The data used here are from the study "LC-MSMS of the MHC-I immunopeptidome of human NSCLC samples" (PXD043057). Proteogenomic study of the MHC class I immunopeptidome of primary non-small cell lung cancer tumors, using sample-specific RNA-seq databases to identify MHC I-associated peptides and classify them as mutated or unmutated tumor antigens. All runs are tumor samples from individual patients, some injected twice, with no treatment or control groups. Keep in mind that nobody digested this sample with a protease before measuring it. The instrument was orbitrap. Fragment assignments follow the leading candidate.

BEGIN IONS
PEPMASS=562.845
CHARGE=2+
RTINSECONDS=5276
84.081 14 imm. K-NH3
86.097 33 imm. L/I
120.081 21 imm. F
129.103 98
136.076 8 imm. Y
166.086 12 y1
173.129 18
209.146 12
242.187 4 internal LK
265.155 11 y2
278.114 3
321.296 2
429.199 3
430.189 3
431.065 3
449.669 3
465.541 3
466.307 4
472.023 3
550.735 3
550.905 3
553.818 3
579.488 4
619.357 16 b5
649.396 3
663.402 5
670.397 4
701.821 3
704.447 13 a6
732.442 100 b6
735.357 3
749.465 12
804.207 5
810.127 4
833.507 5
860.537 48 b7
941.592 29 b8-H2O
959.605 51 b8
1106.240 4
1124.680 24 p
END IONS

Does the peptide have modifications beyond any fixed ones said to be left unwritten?
No, none.

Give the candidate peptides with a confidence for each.
#1 RYISVLKVF	high, 99%

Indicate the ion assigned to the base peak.
It is b6 at m/z 732.442: the first 6 residues (RYISVL), charge 1+.